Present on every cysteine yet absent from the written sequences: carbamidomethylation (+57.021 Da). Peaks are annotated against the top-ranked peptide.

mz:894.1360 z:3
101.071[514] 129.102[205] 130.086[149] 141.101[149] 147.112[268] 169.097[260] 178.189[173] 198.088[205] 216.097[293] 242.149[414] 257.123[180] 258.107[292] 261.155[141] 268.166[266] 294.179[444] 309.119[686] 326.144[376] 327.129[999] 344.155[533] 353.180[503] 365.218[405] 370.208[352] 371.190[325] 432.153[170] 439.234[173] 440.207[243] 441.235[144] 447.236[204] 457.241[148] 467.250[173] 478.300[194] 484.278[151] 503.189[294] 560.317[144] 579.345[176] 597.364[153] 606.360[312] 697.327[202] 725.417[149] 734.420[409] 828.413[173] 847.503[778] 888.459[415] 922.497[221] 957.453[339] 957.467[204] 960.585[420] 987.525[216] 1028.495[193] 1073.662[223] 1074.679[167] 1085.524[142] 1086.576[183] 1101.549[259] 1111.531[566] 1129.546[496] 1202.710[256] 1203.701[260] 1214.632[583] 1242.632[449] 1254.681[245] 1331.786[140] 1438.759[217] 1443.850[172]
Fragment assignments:
- 101.071: Q immonium
- 129.102: y1-H2O
- 130.086: y1-NH3
- 147.112: y1
- 261.155: y2
- 268.166: internal PAV
- 353.180: internal PSPA
- 371.190: internal QEL
- 447.236: y3
- 560.317: y4
- 828.413: b8
- 888.459: y7
- 957.467: b9
- 987.525: y8
- 1028.495: b10
- 1086.576: y9
- 1101.549: a11
- 1111.531: b11-H2O
- 1129.546: b11
- 1214.632: a12
- 1242.632: b12
- 1254.681: y11
- 1438.759: y13
Likeliest peptide: ARPPFGAMEATLPSPAVVAQELWNK [0.99]
Modifications: none; Chemical formula: C122H190N32O34S; Calculated mass: 2679.3843 Da; Intensity explained: 37%; Neutral mass: 2679.386 Da; Order not fixed by the main ion series: A1-M8, P13-S14, P15-A16, A19-E21

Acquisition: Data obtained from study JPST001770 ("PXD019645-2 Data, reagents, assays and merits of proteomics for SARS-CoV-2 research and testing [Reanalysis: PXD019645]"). The protease used was trypsin. The instrument was Orbitrap Fusion Lumos.